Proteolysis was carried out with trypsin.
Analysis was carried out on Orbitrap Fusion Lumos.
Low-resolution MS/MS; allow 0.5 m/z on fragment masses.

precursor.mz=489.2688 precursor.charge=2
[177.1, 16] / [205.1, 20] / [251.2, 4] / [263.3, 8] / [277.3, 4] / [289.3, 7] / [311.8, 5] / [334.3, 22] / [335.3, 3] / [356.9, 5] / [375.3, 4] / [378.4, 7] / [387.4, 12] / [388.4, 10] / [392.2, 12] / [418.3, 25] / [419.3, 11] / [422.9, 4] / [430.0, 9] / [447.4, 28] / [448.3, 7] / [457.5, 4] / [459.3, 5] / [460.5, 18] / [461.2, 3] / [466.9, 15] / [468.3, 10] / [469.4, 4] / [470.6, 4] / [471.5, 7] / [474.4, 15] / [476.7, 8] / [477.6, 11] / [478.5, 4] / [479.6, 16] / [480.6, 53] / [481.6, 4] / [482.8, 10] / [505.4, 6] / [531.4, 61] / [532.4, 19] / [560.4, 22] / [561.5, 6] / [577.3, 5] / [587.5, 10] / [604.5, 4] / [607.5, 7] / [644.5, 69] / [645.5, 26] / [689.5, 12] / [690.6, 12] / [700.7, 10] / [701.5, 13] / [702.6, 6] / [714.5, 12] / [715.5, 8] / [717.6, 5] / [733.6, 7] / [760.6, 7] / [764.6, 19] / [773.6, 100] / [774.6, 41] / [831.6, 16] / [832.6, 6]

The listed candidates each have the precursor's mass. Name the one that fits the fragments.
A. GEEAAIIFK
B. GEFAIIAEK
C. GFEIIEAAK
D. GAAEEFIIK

C, namely GFEIIEAAK.

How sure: 0.99
Interpreted peaks:
| m/z | ion |
|---|---|
| 773.6 | y7+ |
| 644.5 | y6+ |
| 531.4 | y5+ |
| 480.6 | parent-H2O++ |
| 774.6 | y7+ isotope |
| 447.4 | b4+ |
| 645.5 | y6+ isotope |
| 418.3 | y4+ |
| 334.3 | b3+ |
| 560.4 | b5+ |
| 205.1 | b2+ |
| 532.4 | y5+ isotope |
| 831.6 | b8+ |
| 689.5 | b6+ |
| 387.4 | y7++ |
| 448.3 | b4+ isotope |
| 289.3 | y3+ |
| 760.6 | b7+ |
| 832.6 | b8+ isotope |
| 561.5 | b5+ isotope |